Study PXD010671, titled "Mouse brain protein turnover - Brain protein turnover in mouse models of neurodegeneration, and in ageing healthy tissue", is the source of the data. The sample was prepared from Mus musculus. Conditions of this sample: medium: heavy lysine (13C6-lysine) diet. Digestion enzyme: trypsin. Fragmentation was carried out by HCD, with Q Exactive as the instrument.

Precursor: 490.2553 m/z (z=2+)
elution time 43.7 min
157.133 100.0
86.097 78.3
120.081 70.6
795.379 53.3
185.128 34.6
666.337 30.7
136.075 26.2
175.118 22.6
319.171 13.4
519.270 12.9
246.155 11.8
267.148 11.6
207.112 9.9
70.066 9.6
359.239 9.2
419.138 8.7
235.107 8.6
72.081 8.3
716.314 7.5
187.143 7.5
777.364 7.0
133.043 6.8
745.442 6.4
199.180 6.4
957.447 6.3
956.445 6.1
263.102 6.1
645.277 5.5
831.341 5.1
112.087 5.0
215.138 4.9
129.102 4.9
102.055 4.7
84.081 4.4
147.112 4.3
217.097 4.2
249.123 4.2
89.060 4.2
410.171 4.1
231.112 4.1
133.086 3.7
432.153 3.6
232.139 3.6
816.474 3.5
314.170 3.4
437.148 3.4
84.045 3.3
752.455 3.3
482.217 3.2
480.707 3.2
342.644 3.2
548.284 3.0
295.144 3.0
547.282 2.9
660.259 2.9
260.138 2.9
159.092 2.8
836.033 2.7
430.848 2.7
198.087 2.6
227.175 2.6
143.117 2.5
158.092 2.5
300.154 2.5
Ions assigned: y1 (175.118) | y2 (246.155) | y3 (359.239) | y4 (519.270) | y4 2+ (260.138) | y5 (666.337) | y6 (795.379) | b2 (185.128) | b3 (314.170) | y1-NH3 (158.092) | y6-H2O (777.364) | a2 (157.133) | int(EFC[+57.0215]-H2O) (419.138) | int(EFC[+57.0215]) (437.148) | Imm-E-H2O (84.045) | Imm-L/I (86.097) | Imm-E (102.055) | Imm-R-NH3 (112.087) | Imm-F (120.081) | Imm-C(cam) (133.043)
Proposed sequence: AIEFC[+57.0215]IAR
Confidence: confident, 99%
Next best: none
Precursor error: +0.4 ppm; Backbone bonds with an ion: 6 of 7; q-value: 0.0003; Protein match: Tripeptidyl-peptidase 2 (Tpp2, Q64514); Taxon: Mus musculus; Observed mass: 978.496 Da
Another precursor seems to contribute: FDAYC[+57.0215]FR [z=2] - b2 (263.102) | y3 (482.217) | y4 (645.277) | y5 (716.314) | y6 (831.341)